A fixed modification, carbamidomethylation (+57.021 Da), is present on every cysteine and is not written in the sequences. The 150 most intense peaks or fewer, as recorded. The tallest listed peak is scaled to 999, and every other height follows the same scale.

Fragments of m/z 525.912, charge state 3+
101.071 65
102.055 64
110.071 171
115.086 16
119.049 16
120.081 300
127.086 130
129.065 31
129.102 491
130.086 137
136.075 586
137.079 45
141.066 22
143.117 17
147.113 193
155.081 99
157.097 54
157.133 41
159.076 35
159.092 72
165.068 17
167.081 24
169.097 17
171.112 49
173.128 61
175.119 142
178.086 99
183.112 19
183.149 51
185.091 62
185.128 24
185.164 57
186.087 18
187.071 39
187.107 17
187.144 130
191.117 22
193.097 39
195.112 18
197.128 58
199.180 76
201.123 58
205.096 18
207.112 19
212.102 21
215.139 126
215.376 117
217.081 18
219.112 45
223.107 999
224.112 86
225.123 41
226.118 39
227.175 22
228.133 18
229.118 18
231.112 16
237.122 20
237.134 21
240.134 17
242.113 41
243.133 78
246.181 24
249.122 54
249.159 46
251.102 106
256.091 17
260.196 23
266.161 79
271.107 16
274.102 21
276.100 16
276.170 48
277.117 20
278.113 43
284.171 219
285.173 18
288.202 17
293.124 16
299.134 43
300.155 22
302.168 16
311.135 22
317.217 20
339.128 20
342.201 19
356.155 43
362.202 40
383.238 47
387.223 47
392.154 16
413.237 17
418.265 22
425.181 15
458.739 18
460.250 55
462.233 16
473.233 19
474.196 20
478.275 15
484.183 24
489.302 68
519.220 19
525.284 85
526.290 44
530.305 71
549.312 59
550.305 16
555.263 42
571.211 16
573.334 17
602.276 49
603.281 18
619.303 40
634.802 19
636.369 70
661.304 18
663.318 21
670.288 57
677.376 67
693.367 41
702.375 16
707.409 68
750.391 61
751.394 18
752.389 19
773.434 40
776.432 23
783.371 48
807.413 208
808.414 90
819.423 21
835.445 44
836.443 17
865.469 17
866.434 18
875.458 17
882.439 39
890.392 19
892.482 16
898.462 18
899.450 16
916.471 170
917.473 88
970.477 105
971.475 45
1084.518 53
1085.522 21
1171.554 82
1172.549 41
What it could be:
1. SYGPSNYGGYFVHK - 99%
PTMs: none
Elemental formula: C74H98N18O21
Calculated mass: 1574.7154 Da
Measured neutral mass: 1574.714 Da
Order not fixed by the main ion series: S1-Y2
Fragment assignments: 110.071 -> immonium H, 120.081 -> immonium F, 127.086 -> GP-CO internal, 129.102 -> y1-H2O, 130.086 -> y1-NH3, 136.075 -> immonium Y, 137.079 -> immonium Y M+1, 147.113 -> y1, 155.081 -> GP internal, 157.097 -> PS-CO internal, 167.081 -> PS-H2O internal, 185.091 -> PS internal, 223.107 -> a2, 224.112 -> a2 M+1, 237.134 -> VH internal, 242.113 -> GPS internal, 251.102 -> b2, 266.161 -> y2-H2O, 278.113 -> NY internal, 284.171 -> y2, 285.173 -> y2 M+1, 299.134 -> PSN internal, 356.155 -> GPSN internal, 383.238 -> y3, 392.154 -> NYGG internal, 425.181 -> GGYF internal, 474.196 -> b5-H2O, 519.220 -> PSNYG internal, 530.305 -> y4, 634.802 -> y11++, 663.318 -> y12++, 693.367 -> y5, 750.391 -> y6, 751.394 -> y6 M+1, 807.413 -> y7, 808.414 -> y7 M+1, 970.477 -> y8, 971.475 -> y8 M+1, 1084.518 -> y9, 1085.522 -> y9 M+1, 1171.554 -> y10, 1172.549 -> y10 M+1

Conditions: Sample conditions: organism: microbial mat metagenome (Epsilon- and Gammaproteobacteria); material: filamentous microbial biofilm; setting: shallow-water marine gas vent, about 3 m depth; extract: total protein, Laemmli buffer and urea, in-gel trypsin digest; method: label-free nanoLC-MS/MS, C18, Q Exactive HF, data-dependent acquisition. Enzymatic digestion was performed using trypsin.